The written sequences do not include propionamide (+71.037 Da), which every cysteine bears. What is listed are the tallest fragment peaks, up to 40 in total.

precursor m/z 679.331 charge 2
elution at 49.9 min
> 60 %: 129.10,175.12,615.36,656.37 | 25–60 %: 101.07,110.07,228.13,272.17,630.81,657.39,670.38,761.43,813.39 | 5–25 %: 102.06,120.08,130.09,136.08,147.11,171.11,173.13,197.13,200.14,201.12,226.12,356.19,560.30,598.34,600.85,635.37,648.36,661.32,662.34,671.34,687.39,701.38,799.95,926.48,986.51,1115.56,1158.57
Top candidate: QATMLGSHDELR
Estimated probability: 90%
Lower-ranked matches: -
Modifications: none
Molecular formula: C55H92N18O20S
Intensity explained: 19%
Backbone bonds with an ion: 4 of 11
Organism: Homo sapiens
Precursor neutral mass: 1356.647 Da
Order not fixed by the main ion series: Q1-A2, T3-M4, G6-L11
Assigned peaks: 175.12 = y1, 813.39 = y7, 926.48 = y8, 1158.57 = y10, 101.07 = a1, 102.06 = imm(E), 110.07 = imm(H)

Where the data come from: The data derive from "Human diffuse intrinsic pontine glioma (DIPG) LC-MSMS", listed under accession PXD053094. Sample source (organism): Homo sapiens. Experimental condition: material: anti-Flag immunoprecipitate from whole-cell lysate; extract: Flag affinity pull-down, SDS-PAGE gel bands. Proteolysis was carried out with trypsin. Instrument: Q Exactive HF (fragmentation by HCD).